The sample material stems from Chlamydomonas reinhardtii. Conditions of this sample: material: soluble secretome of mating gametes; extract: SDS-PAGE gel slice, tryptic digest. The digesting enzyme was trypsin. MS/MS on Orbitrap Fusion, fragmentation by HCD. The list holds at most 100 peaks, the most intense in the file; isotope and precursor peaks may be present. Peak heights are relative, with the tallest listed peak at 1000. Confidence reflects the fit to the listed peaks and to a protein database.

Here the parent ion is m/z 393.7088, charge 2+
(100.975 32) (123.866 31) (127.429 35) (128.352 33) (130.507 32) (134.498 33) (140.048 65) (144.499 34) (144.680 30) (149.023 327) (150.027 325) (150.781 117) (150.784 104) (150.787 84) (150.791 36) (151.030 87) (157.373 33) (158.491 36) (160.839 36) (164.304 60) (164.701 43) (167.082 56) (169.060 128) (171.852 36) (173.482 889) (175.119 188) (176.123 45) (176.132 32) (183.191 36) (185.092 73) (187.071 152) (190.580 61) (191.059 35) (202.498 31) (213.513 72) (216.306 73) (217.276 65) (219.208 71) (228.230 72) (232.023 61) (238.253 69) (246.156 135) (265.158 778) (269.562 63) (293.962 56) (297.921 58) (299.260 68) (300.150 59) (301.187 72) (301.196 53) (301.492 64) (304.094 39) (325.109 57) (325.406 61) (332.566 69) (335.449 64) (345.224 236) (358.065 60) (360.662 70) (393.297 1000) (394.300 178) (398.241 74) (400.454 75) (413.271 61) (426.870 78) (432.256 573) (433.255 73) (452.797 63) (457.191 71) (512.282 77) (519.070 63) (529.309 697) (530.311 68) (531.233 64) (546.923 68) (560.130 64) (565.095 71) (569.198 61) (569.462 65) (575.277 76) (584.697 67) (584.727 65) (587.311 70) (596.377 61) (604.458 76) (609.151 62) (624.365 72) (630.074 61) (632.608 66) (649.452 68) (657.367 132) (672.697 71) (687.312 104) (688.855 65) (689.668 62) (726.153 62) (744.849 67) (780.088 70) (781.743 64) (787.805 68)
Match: EGAPSVAR - 99%
Calculated monoisotopic mass: 785.4032 Da | Precursor error: -0.2 ppm | Intensity explained: 30% | Protein match: non-specific serine/threonine protein kinase (CHLRE_14g619166v5, A0A2K3CXV1) | Position in protein: 13-20 | Organism: Chlamydomonas reinhardtii | Order not fixed by the main ion series: none
Fragment matches:
169.060 b2-H2O
175.119 y1
176.123 y1 13C
187.071 b2
246.156 y2
265.158 y5^2
345.224 y3
432.256 y4
433.255 y4 13C
512.282 y5-NH3
529.309 y5
530.311 y5 13C
657.367 y7